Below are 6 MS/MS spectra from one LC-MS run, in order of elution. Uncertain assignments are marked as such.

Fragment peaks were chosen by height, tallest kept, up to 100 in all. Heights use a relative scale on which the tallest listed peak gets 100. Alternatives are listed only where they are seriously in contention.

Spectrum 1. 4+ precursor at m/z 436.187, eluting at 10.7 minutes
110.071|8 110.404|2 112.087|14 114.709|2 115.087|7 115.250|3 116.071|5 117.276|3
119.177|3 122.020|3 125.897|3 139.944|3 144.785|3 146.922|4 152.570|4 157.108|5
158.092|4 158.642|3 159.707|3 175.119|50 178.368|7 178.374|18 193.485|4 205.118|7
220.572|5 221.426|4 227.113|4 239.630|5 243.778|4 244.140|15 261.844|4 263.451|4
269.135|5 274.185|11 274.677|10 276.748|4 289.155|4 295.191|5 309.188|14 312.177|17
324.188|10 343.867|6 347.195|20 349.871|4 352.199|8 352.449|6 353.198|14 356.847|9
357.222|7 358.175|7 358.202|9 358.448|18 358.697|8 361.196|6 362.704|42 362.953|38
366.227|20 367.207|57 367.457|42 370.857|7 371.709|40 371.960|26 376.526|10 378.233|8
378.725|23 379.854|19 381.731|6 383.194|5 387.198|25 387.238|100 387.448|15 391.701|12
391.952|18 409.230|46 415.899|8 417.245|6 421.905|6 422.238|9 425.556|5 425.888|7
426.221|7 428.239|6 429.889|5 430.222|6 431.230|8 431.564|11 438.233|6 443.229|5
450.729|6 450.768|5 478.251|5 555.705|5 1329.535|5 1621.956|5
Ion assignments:
m/z 175.119: y1 +R
m/z 312.177: y2 +H
m/z 409.230: y3 +P
m/z 205.118: y3^2
m/z 274.677: b2^2 +[TMTpro]-SR
m/z 358.175: b3^2 +S[Phospho]
m/z 157.108: y1-H2O
m/z 158.092: y1-NH3
m/z 478.251: y4-H3PO4
m/z 239.630: y4-H3PO4^2
m/z 309.188: b3-H3PO4^2
m/z 110.071: H immonium
m/z 112.087: R-NH3 immonium
Proposed sequence: [TMTpro]-SRS[Phospho]QS[Phospho]RS[Phospho]PHR
Certainty: 70%
Close rivals: [TMTpro]-S[Phospho]RSQS[Phospho]RS[Phospho]PHR, 20%
The doubt is over which residue is modified.

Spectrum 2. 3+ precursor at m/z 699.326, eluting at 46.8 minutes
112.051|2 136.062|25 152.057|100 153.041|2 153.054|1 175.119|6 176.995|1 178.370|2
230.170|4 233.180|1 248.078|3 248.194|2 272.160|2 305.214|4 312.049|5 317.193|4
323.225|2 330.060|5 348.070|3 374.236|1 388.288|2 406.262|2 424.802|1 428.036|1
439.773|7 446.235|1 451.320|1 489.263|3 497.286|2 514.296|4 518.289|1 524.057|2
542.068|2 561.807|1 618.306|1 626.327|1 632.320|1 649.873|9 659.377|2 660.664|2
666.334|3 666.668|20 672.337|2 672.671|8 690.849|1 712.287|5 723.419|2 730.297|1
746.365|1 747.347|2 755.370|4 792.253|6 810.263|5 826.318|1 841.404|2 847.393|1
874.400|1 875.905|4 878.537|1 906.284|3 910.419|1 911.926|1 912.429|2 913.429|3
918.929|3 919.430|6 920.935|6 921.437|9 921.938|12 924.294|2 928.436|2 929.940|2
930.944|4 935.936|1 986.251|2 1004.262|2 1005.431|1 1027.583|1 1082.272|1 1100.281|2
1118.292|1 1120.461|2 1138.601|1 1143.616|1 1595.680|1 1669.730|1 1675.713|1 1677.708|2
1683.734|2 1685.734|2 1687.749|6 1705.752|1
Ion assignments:
m/z 175.119: y1 +R
m/z 317.193: y3 +AA
m/z 446.235: y4 +E
m/z 878.537: y5 +K[TMTpro]
m/z 439.773: y5^2
m/z 497.286: y6^2 +D
m/z 561.807: y7^2 +E
m/z 626.327: y8^2 +E
m/z 690.849: y9^2 +E
m/z 755.370: y10^2 +E
m/z 746.365: y10-H2O^2
m/z 489.263: b2-H3PO4
m/z 618.306: b3-H3PO4
m/z 747.347: b4-H3PO4
m/z 1005.431: b6-H3PO4
m/z 1120.461: b7-H3PO4
m/z 841.404: b9-H3PO4^2
m/z 666.668: prec-H3PO4^3
m/z 305.214: tag ion
Proposed sequence: [TMTpro]-S[Phospho]DEEEEDK[TMTpro]EAAR
Certainty: 99%
PTMs: a TMTpro tag on the N-terminus, phosphorylation on S1 and a TMTpro tag on K8

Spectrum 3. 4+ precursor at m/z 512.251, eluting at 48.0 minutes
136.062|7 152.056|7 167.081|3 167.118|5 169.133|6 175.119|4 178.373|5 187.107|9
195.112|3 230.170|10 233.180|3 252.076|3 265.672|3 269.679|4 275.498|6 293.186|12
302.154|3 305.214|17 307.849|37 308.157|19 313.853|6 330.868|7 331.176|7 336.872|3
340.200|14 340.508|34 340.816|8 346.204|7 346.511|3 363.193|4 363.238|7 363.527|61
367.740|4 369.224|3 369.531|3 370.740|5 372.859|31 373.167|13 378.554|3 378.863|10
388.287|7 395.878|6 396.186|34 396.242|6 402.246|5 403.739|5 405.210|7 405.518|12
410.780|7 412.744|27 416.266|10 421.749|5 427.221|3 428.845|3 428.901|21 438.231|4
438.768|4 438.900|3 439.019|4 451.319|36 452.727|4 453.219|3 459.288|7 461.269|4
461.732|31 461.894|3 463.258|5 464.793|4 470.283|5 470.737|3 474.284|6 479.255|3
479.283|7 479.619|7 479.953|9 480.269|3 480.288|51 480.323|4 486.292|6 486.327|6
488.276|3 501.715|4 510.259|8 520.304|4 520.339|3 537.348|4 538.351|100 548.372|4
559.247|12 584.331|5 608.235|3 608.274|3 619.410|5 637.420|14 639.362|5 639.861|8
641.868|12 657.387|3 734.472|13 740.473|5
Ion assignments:
m/z 451.319: y1 +K[TMTpro]
m/z 538.351: y2 +S
m/z 269.679: y2^2
m/z 637.420: y3 +V
m/z 734.472: y4 +P
m/z 367.740: y4^2
m/z 416.266: y5^2 +P
m/z 464.793: y6^2 +P
m/z 608.235: b6^2
m/z 520.339: y2-H2O
m/z 619.410: y3-H2O
m/z 265.672: b2-H3PO4^2
m/z 427.221: b4-H3PO4^2
m/z 559.247: b6-H3PO4^2
m/z 305.214: tag ion
Proposed sequence: [TMTpro]-S[Phospho]RS[Phospho]RS[Phospho]PPPVSK[TMTpro]
Certainty: 98%
PTMs: a TMTpro tag on the N-terminus, phosphorylation on S1, phosphorylation on S3, phosphorylation on S5 and a TMTpro tag on K11

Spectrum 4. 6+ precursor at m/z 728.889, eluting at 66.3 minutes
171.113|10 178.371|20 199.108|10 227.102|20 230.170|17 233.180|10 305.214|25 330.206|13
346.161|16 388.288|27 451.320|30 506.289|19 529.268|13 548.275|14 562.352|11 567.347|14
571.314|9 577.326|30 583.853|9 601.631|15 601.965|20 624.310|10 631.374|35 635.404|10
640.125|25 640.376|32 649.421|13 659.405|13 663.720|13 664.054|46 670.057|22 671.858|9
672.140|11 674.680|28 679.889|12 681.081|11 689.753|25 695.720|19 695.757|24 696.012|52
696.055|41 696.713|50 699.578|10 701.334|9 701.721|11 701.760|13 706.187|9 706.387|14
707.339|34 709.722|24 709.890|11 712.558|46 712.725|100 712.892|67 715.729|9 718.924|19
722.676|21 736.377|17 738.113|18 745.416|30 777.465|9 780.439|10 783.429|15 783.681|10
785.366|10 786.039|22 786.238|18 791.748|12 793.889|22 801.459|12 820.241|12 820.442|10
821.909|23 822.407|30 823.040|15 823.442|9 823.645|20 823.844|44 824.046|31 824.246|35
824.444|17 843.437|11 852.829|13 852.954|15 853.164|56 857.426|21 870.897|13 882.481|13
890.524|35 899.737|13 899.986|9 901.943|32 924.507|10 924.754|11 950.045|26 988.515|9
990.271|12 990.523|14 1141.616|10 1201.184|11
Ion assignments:
m/z 346.161: y3 +PET
m/z 1141.616: y7
m/z 571.314: y7^2
m/z 950.045: y11^2
m/z 853.164: y14^3 +PEK[TMTpro]
m/z 506.289: b2 +[TMTpro]-SN
m/z 577.326: b3 +A
m/z 785.366: b11^2
m/z 870.897: b13^2 +NG
m/z 745.416: b5-H3PO4
m/z 671.858: b10-H3PO4^2
m/z 736.377: b11-H3PO4^2
m/z 821.909: b13-H3PO4^2
m/z 857.426: b14-H3PO4^2
m/z 712.558: prec-H3PO4^6
m/z 305.214: tag ion
m/z 712.725: prec-H3PO4^6 13C
m/z 712.892: prec-H3PO4^6 13C2
m/z 822.407: b13-H3PO4^2 13C
Proposed sequence: [TMTpro]-SNAVS[Phospho]PTRNEENGAPEK[TMTpro]PVEK[TMTpro]PHEK[TMTpro]PET
Certainty: 90%
PTMs: a TMTpro tag on the N-terminus, phosphorylation on S5, a TMTpro tag on K17, a TMTpro tag on K21 and a TMTpro tag on K25

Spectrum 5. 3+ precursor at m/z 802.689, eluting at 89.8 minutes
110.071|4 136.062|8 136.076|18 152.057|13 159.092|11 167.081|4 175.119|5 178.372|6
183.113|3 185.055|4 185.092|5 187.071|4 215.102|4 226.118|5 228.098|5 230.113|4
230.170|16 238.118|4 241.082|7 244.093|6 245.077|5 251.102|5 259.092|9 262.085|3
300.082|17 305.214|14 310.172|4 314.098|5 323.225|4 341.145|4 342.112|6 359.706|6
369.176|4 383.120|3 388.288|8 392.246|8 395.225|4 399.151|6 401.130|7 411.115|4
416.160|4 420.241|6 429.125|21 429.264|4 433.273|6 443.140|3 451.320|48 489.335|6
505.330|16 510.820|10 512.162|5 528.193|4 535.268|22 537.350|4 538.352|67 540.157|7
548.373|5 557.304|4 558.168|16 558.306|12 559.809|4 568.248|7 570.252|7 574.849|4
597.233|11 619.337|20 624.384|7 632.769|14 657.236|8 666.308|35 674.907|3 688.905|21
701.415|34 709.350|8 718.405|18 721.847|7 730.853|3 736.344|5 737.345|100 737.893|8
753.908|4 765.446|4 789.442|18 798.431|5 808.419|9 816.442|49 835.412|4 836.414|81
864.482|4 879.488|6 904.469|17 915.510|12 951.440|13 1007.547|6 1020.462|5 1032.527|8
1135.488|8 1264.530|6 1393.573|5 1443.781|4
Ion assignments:
m/z 451.320: y1 +K[TMTpro]
m/z 538.352: y2 +S
m/z 701.415: y3 +Y
m/z 816.442: y4 +D
m/z 915.510: y5 +V
m/z 420.241: b1 +[TMTpro]-D
m/z 535.268: b2 +D
m/z 666.308: b3 +M
m/z 737.345: b4 +A
m/z 836.414: b5 +V
m/z 951.440: b6 +D
m/z 798.431: y4-H2O
m/z 1020.462: b7-H3PO4
m/z 1135.488: b8-H3PO4
m/z 1264.530: b9-H3PO4
m/z 1393.573: b10-H3PO4
m/z 392.246: a1
m/z 709.350: a4
m/z 808.419: a5
m/z 215.102: int. VD
m/z 241.082: int. EE-H2O
m/z 245.077: int. DE
m/z 251.102: int. YS
m/z 259.092: int. EE
m/z 136.076: Y immonium
m/z 305.214: tag ion
Proposed sequence: [TMTpro]-DDMAVDS[Phospho]DEEVDYSK[TMTpro]
Certainty: 99%
PTMs: a TMTpro tag on the N-terminus, phosphorylation on S7 and a TMTpro tag on K15

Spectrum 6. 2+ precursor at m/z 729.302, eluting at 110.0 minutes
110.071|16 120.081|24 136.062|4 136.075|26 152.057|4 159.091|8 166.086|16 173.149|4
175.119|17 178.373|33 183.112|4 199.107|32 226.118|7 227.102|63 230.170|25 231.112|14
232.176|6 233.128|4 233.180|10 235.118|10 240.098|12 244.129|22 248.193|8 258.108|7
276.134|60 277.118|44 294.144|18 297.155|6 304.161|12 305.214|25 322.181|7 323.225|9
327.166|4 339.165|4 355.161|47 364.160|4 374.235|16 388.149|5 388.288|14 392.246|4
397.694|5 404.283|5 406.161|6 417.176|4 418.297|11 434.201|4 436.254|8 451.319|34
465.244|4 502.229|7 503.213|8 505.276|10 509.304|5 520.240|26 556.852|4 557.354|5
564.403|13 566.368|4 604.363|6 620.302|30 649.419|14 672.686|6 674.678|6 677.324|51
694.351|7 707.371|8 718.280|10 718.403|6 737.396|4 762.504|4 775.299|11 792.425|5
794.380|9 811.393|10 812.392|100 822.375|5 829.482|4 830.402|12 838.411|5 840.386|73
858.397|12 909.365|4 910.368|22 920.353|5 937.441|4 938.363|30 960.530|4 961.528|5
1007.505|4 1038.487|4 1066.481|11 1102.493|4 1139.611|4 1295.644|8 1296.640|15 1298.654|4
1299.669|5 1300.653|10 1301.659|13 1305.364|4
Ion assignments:
m/z 166.086: y1 +F
m/z 294.144: y2 +Q
m/z 520.240: y4 +PE
m/z 718.280: b3 +[TMTpro]-S[Phospho]MD
m/z 775.299: b4 +G
m/z 938.363: b5 +Y
m/z 276.134: y2-H2O
m/z 277.118: y2-NH3
m/z 406.161: y3-NH3
m/z 502.229: y4-H2O
m/z 503.213: y4-NH3
m/z 505.276: b2-H3PO4
m/z 620.302: b3-H3PO4
m/z 677.324: b4-H3PO4
m/z 840.386: b5-H3PO4
m/z 920.353: b5-H2O
m/z 937.441: b6-H3PO4
m/z 1066.481: b7-H3PO4
m/z 910.368: a5
m/z 355.161: int. PEQ
m/z 120.081: F immonium
m/z 136.075: Y immonium
m/z 305.214: tag ion
Proposed sequence: [TMTpro]-S[Phospho]MDGYPEQF
Certainty: 99%
PTMs: a TMTpro tag on the N-terminus and phosphorylation on S1

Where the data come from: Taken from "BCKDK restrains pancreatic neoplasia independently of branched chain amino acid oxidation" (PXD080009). The sample analysed here came from Mus musculus. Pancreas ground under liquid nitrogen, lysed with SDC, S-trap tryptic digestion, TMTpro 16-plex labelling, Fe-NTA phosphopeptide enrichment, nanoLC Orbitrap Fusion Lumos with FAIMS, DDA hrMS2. Experimental condition: material: pancreas tissue; extract: phosphopeptide enrichment (Fe-NTA). Proteolysis was carried out with trypsin. Acquired on Orbitrap Fusion Lumos with HCD.